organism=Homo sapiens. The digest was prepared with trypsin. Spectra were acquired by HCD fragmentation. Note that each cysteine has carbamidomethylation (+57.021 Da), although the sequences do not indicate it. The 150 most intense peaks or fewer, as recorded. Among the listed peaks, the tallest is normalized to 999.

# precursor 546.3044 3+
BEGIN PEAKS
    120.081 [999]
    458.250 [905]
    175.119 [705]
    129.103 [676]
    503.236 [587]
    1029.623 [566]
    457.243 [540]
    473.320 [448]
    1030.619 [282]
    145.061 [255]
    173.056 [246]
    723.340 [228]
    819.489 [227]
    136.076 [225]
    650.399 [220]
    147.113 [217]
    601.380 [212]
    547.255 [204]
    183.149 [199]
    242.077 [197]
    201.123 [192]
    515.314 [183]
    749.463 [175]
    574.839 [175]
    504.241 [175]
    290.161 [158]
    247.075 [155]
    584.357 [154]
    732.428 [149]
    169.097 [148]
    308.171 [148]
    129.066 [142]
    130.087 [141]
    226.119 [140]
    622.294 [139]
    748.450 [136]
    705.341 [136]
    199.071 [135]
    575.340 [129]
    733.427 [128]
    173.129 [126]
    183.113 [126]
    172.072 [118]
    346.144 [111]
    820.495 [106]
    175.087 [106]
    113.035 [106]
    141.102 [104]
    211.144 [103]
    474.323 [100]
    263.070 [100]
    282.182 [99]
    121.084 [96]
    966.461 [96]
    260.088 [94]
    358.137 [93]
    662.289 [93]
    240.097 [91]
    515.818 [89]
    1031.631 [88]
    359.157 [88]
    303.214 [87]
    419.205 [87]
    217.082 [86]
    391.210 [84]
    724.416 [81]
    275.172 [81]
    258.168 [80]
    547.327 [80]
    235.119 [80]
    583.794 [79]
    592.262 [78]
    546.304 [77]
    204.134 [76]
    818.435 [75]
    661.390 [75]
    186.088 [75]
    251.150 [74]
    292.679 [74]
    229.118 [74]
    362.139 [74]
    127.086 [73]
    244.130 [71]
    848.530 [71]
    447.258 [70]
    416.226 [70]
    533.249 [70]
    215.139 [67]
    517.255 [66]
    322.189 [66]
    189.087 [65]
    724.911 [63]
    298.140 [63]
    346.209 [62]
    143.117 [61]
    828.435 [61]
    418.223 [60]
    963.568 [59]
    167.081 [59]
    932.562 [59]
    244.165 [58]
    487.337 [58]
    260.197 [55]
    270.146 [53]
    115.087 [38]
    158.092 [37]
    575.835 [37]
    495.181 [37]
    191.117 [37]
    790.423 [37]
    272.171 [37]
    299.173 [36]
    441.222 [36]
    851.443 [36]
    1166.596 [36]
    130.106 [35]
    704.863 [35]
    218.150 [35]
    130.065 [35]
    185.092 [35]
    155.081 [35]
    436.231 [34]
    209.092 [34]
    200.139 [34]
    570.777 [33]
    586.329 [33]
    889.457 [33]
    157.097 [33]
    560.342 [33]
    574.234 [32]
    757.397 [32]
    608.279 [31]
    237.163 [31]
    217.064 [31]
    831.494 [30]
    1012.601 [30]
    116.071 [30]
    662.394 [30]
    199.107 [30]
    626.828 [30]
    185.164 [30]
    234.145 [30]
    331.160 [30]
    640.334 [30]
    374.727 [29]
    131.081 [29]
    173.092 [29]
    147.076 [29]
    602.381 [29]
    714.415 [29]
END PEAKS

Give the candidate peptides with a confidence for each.
(carb)-EQGIHPLAFQGLKR [99%]

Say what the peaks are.
120.081 = immonium F, 121.084 = immonium F iso1, 145.061 = a(1), 158.092 = y(1)-NH3, 173.056 = b(1), 175.119 = y(1), 200.139 = y(3)-NH3^2, 237.163 = y(4)^2, 282.182 = int. PLA, 292.679 = y(5)-NH3^2, 299.173 = int. QGI, 303.214 = y(2), 308.171 = int. GIH, 358.137 = b(3), 374.727 = y(6)^2, 436.231 = b(8)-H2O^2, 473.320 = y(4), 474.323 = y(4) iso1, 515.314 = y(9)^2, 515.818 = y(9)^2 iso1, 546.304 = precursor^3, 584.357 = y(5)-NH3, 601.380 = y(5), 602.381 = y(5) iso1, 608.279 = b(5), 705.341 = b(6), 724.416 = y(13)-NH3^2, 748.450 = y(6), 819.489 = y(7), 820.495 = y(7) iso1, 889.457 = b(8), 932.562 = y(8), 1012.601 = y(9)-NH3, 1029.623 = y(9), 1030.619 = y(9) iso1, 1031.631 = y(9) iso2

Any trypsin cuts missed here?
No cut occurred after K13, so the count is 1.